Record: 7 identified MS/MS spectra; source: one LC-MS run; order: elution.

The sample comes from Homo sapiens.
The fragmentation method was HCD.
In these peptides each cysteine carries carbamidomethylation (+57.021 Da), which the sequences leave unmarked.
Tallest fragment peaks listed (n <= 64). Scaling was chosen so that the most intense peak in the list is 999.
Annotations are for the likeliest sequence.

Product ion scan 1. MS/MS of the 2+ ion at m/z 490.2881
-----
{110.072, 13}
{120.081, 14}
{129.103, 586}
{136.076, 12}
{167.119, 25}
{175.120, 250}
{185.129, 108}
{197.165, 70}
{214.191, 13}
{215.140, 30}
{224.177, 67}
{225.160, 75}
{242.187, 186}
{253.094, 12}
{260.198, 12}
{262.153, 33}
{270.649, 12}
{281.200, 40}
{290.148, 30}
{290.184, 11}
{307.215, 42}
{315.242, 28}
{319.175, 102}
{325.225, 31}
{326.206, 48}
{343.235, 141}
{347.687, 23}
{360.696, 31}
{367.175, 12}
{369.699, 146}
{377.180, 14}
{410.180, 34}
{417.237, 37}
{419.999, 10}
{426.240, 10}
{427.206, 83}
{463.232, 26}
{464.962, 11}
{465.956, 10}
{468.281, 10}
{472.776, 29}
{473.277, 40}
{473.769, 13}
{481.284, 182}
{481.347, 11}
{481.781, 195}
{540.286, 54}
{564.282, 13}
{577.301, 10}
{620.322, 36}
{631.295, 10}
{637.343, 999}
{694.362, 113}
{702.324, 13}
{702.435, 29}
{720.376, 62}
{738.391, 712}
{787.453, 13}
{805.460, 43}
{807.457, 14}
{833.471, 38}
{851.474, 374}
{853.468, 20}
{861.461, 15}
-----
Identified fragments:
175.120 → y1 +R
290.148 → y2 +D
427.206 → y3 +H
540.286 → y4 +I
270.649 → y4^2
637.343 → y5 +P
319.175 → y5^2
738.391 → y6 +T
369.699 → y6^2
851.474 → y7 +L
426.240 → y7^2
242.187 → b2 +KL
343.235 → b3 +T
805.460 → b7
410.180 → y3-NH3
620.322 → y5-NH3
720.376 → y6-H2O
360.696 → y6-H2O^2
833.471 → y7-H2O
417.237 → y7-H2O^2
224.177 → b2-H2O
225.160 → b2-NH3
325.225 → b3-H2O
326.206 → b3-NH3
787.453 → b7-H2O
214.191 → a2
315.242 → a3
481.284 → precursor-H2O^2
215.140 → LT internal
253.094 → HD internal
463.232 → PIHD internal
110.072 → immonium H
481.781 → precursor-H2O^2 iso1
Putative peptide: KLTPIHDR
Chance of being right: 0.99

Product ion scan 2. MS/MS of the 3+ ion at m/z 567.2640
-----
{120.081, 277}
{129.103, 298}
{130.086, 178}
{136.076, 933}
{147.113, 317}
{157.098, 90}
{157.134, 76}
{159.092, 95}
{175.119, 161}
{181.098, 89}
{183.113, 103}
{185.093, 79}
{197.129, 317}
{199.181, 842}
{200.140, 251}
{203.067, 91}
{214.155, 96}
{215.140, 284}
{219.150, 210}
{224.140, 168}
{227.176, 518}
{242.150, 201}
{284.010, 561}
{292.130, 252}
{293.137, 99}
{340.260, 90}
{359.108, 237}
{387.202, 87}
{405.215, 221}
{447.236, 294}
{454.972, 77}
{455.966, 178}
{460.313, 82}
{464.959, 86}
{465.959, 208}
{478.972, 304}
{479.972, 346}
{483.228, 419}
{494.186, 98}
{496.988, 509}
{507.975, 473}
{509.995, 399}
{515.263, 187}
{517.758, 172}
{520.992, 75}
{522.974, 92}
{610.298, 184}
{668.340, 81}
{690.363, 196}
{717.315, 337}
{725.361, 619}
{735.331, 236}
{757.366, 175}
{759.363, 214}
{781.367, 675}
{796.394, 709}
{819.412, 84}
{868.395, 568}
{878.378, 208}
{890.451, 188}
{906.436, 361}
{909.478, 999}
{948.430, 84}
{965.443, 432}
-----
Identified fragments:
147.113 → y1 +K
447.236 → y4 +GGW
610.298 → y5 +Y
781.367 → y7 +GN
868.395 → y8 +S
965.443 → y9 +P
483.228 → y9^2
242.150 → b2 +QL
405.215 → b3 +Y
735.331 → b6 +QSD
129.103 → y1-H2O
130.086 → y1-NH3
948.430 → y9-NH3
224.140 → b2-H2O
387.202 → b3-H2O
515.263 → b4-H2O
717.315 → b6-H2O
214.155 → a2
494.186 → YQSD internal
136.076 → immonium Y
159.092 → immonium W
Putative peptide: QLYQSDPSGNYGGWK
Chance of being right: 0.99

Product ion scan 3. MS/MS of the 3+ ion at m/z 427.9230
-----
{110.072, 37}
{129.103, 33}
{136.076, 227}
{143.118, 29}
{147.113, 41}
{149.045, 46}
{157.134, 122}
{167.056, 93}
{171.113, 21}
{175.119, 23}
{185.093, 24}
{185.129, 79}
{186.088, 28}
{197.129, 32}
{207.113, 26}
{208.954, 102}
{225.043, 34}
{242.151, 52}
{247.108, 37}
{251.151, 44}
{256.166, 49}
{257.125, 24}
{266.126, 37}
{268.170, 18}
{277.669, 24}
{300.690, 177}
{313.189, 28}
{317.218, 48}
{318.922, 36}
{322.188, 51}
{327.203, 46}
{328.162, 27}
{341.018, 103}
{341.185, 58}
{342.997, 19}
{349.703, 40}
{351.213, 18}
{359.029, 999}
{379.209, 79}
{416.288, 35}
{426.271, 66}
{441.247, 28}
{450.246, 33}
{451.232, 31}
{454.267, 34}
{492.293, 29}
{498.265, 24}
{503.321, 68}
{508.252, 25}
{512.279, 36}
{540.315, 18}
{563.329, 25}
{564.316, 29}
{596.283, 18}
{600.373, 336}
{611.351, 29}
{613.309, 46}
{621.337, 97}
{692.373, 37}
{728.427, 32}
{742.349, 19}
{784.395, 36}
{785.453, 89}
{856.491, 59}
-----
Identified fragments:
147.113 → y1 +K
317.218 → y3 +GI
416.288 → y4 +V
503.321 → y5 +S
600.373 → y6 +P
300.690 → y6^2
728.427 → y8 +GA
785.453 → y9 +G
856.491 → y10 +A
185.129 → b2 +AL
256.166 → b3 +A
327.203 → b4 +A
426.271 → b5 +V
611.351 → b8 +AGG
129.103 → y1-H2O
540.315 → y13-H2O^2
157.134 → a2
186.088 → AGG internal
242.151 → AAV internal
257.125 → AGGA internal
313.189 → AAVA internal
341.185 → PSVG internal
454.267 → PSVGI internal
Putative peptide: ALAAVAGGAPSVGIK
Chance of being right: 0.99

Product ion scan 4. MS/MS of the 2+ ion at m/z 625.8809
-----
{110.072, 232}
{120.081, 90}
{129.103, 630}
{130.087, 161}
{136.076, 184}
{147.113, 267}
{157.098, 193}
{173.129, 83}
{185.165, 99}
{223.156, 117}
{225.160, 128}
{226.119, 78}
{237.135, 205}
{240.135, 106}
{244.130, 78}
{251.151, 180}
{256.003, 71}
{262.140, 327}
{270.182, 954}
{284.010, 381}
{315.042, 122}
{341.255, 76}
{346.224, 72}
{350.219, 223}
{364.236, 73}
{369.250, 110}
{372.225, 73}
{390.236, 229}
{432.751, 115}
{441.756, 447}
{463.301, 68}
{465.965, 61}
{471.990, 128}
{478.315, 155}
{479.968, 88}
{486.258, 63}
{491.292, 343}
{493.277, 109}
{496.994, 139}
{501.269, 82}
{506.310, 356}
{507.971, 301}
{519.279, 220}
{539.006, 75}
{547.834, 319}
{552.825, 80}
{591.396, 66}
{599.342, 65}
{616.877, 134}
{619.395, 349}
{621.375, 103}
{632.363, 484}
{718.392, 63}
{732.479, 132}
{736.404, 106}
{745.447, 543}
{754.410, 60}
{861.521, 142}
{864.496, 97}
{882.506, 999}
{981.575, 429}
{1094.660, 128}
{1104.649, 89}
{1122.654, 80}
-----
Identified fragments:
147.113 → y1 +K
262.140 → y2 +D
390.236 → y3 +K
519.279 → y4 +E
632.363 → y5 +I
745.447 → y6 +I
882.506 → y7 +H
441.756 → y7^2
981.575 → y8 +V
491.292 → y8^2
1094.660 → y9 +I
547.834 → y9^2
157.098 → b2 +GV
270.182 → b3 +I
369.250 → b4 +V
506.310 → b5 +H
619.395 → b6 +I
732.479 → b7 +I
861.521 → b8 +E
1104.649 → b10 +KD
552.825 → b10^2
130.087 → y1-NH3
244.130 → y2-H2O
372.225 → y3-H2O
501.269 → y4-H2O
864.496 → y7-H2O
432.751 → y7-H2O^2
129.103 → a2
341.255 → a4
478.315 → a5
591.396 → a6
616.877 → precursor-H2O^2
223.156 → HI-CO internal
237.135 → VH internal
251.151 → HI internal
350.219 → IVH internal
364.236 → HII internal
463.301 → IVHI internal
486.258 → IEKD internal
493.277 → HIIE internal
110.072 → immonium H
Putative peptide: GVIVHIIEKDK
Chance of being right: 0.90

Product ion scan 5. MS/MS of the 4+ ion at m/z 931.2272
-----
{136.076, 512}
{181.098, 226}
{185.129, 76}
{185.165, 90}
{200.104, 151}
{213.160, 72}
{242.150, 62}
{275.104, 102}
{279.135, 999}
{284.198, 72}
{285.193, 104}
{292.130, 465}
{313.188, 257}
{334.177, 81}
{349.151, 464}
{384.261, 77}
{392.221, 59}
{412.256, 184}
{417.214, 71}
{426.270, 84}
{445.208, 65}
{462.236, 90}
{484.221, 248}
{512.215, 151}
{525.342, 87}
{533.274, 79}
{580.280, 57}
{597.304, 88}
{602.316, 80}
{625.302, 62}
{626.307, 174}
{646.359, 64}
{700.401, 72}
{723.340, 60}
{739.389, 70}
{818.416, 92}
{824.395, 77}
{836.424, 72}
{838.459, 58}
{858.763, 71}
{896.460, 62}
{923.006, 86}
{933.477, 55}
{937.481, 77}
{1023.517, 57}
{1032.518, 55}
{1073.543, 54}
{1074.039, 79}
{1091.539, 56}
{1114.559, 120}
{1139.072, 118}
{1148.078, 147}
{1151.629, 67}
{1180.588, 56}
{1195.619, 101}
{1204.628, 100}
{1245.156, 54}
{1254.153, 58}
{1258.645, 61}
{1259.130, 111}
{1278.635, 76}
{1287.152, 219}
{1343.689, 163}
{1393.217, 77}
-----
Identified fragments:
279.135 → y2 +PY
392.221 → y3 +L
1114.559 → y10
1073.543 → y19^2
1180.588 → y21^2 +DV
1258.645 → y23^2 +GV
1287.152 → y24^2 +G
1343.689 → y25^2 +L
1393.217 → y26^2 +V
292.130 → b2 +YQ
349.151 → b3 +G
512.215 → b4 +Y
625.302 → b5 +I
824.395 → b8 +GAA
937.481 → b9 +L
1278.635 → y24-NH3^2
275.104 → b2-NH3
484.221 → a4
597.304 → a5
185.129 → AL internal
185.165 → LV-CO internal
200.104 → GAA internal
213.160 → LV internal
242.150 → IGA internal
284.198 → ALV internal
313.188 → IGAA internal
334.177 → GYI internal
462.236 → QGYI internal
136.076 → immonium Y
1074.039 → y19^2 iso1
Putative peptide: YQGYIGAALVLGGVDVTGPHLYSIYPHGSTDKLPY
Chance of being right: 0.90

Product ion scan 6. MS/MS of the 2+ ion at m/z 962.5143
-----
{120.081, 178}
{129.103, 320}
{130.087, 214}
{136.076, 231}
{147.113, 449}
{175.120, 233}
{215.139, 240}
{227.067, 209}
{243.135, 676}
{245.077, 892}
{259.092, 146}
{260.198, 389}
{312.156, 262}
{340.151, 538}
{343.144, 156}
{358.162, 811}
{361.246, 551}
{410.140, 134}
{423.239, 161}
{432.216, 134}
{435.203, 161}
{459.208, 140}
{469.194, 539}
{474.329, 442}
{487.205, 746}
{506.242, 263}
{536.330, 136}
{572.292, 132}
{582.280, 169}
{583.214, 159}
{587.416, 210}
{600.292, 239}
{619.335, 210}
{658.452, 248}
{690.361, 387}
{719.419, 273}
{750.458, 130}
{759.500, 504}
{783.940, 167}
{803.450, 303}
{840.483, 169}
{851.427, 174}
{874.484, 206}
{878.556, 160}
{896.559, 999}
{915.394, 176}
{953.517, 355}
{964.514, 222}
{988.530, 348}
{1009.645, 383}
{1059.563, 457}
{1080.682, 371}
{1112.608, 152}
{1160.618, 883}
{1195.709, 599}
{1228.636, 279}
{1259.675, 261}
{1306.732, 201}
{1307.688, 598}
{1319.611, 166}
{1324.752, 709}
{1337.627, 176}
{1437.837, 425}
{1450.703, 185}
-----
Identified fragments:
147.113 → y1 +K
260.198 → y2 +L
361.246 → y3 +T
474.329 → y4 +L
587.416 → y5 +I
658.452 → y6 +A
759.500 → y7 +T
896.559 → y8 +H
1009.645 → y9 +I
1080.682 → y10 +A
1195.709 → y11 +D
1324.752 → y12 +E
1437.837 → y13 +L
719.419 → y13^2
783.940 → y14^2 +E
840.483 → y15^2 +L
245.077 → b2 +ED
358.162 → b3 +L
487.205 → b4 +E
600.292 → b5 +L
915.394 → b8 +EDA
1337.627 → b12
1450.703 → b13 +I
129.103 → y1-H2O
130.087 → y1-NH3
878.556 → y8-H2O
1306.732 → y12-H2O
227.067 → b2-H2O
340.151 → b3-H2O
469.194 → b4-H2O
582.280 → b5-H2O
1319.611 → b12-H2O
459.208 → a4
572.292 → a5
953.517 → precursor-H2O^2
215.139 → LT internal
243.135 → LE internal
423.239 → AIHT internal
Putative peptide: EDLELEDAIHTAILTLK
Chance of being right: 0.99

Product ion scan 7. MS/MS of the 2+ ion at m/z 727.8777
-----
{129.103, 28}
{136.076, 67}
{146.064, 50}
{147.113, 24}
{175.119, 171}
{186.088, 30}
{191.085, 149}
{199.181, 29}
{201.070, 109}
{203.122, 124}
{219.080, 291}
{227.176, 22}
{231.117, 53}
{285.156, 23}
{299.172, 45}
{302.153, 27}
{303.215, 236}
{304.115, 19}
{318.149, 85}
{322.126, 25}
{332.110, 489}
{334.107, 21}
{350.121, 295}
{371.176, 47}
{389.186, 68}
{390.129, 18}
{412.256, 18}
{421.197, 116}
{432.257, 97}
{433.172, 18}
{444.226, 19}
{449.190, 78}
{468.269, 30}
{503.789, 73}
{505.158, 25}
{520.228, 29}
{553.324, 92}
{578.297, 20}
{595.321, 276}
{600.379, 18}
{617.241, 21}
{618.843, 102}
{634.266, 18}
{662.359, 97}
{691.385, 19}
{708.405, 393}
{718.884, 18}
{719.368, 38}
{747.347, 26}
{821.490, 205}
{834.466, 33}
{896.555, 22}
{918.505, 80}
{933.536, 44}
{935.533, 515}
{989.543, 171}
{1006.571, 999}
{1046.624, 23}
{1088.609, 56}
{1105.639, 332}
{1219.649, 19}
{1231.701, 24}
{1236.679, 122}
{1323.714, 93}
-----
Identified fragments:
175.119 → y1 +R
303.215 → y2 +K
432.257 → y3 +E
595.321 → y4 +Y
708.405 → y5 +L
821.490 → y6 +L
935.533 → y7 +N
468.269 → y7^2
1006.571 → y8 +A
503.789 → y8^2
1105.639 → y9 +V
553.324 → y9^2
1236.679 → y10 +M
618.843 → y10^2
1323.714 → y11 +S
662.359 → y11^2
219.080 → b2 +MS
350.121 → b3 +M
449.190 → b4 +V
520.228 → b5 +A
634.266 → b6 +N
747.347 → b7 +L
578.297 → y4-NH3
691.385 → y5-NH3
918.505 → y7-NH3
989.543 → y8-NH3
1088.609 → y9-NH3
1219.649 → y10-NH3
201.070 → b2-H2O
332.110 → b3-H2O
617.241 → b6-NH3
191.085 → a2
322.126 → a3
421.197 → a4
719.368 → precursor-NH3^2
186.088 → AN internal
199.181 → LL-CO internal
203.122 → MV-CO internal
227.176 → LL internal
231.117 → MV internal
285.156 → VAN internal
299.172 → ANL internal
302.153 → MVA internal
318.149 → SMV internal
389.186 → SMVA internal
412.256 → ANLL internal
136.076 → immonium Y
Putative peptide: MSMVANLLYEKR
Chance of being right: 0.99